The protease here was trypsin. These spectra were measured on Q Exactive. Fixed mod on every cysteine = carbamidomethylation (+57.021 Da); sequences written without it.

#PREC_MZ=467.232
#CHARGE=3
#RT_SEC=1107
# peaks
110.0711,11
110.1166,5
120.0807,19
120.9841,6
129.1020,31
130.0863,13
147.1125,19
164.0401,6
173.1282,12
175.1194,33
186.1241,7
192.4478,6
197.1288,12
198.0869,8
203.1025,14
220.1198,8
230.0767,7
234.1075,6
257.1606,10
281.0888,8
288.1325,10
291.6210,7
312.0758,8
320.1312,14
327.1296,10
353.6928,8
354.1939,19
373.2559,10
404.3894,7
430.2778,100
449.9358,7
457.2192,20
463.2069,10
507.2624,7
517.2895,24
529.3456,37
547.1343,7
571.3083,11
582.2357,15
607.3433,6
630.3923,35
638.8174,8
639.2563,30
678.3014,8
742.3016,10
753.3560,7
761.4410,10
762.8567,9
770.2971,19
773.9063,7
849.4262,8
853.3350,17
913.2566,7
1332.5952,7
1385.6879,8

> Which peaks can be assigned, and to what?
175.1194 y1 | 373.2559 y3 | 430.2778 y4 | 529.3456 y5 | 630.3923 y6 | 761.4410 y7 | 234.1075 b3++ | 582.2357 b4 | 291.6210 b4++ | 639.2563 b5 | 320.1312 b5++ | 770.2971 b6 | 257.1606 y2-NH3 | 853.3350 b7-H2O | 742.3016 a6

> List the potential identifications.
RYM[Oxidation]DGMTVGVVR (almost certain)

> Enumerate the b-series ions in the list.
b3, b4, b5 and b6.

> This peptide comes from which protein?
Fibulin-1 (FBLN1, P23142), residues 650 to 661.

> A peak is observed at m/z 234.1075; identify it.
You are looking at b3++ at m/z 234.1075, which corresponds to the first 3 residues (RYM), charge 2+.